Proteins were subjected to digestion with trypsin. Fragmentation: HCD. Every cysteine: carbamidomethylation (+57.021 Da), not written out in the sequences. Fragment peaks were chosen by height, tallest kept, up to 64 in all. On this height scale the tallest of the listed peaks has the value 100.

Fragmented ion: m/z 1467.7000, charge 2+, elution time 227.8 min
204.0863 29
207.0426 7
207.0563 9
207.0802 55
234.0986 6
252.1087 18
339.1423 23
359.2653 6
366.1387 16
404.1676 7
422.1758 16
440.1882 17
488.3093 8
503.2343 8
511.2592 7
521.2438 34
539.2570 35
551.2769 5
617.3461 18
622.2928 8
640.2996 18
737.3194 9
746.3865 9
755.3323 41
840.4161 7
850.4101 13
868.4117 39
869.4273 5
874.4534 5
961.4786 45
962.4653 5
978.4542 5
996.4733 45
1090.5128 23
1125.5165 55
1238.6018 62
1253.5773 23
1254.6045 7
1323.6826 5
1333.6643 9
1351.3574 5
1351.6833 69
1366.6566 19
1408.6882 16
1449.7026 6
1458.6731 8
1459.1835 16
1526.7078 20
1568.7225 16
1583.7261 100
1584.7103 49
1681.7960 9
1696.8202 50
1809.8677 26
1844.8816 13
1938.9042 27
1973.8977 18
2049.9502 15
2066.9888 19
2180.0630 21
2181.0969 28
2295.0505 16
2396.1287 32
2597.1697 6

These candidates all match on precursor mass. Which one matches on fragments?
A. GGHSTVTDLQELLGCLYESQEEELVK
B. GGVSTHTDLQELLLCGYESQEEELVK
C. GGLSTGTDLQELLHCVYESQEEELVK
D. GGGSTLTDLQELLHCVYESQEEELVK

Candidate A. Tally of matched b and y ions: 33 for A, 26 for B, 11 for C and 11 for D.

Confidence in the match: 0.99
Fragment ions:
- 1583.7261: y13
- 1351.6833: b13
- 1238.6018: b12
- 1125.5165: b11
- 1696.8202: y14
- 961.4786: y8
- 996.4733: b10
- 755.3323: b8
- 868.4117: b9
- 539.2570: b6
- 521.2438: b6-H2O
- 2396.1287: y20
- 1938.9042: y16
- 1809.8677: y15
- 1090.5128: y9
- 339.1423: b4
- 1253.5773: y10
- 2180.0630: y18
- 1526.7078: y12
- 1366.6566: y11
- 2066.9888: y17
- 1973.8977: b18
- 617.3461: y5
- 640.2996: b7
- 252.1087: b3
- 440.1882: b5
- 1459.1835: precursor-NH3^2+
- 1408.6882: b14
- 1568.7225: b15
- 422.1758: b5-H2O
- 2049.9502: y17-NH3
- 850.4101: b9-H2O
- 1844.8816: b17
- 1333.6643: b13-H2O
- 746.3865: y6
- 1681.7960: b16
- 737.3194: b8-H2O
- 488.3093: y4
- 622.2928: b7-H2O
- 1458.6731: precursor-H2O^2+
- 511.2592: a6
- 840.4161: a9
- 359.2653: y3
- 234.0986: b3-H2O
- 1323.6826: a13
- 978.4542: b10-H2O
- 874.4534: y7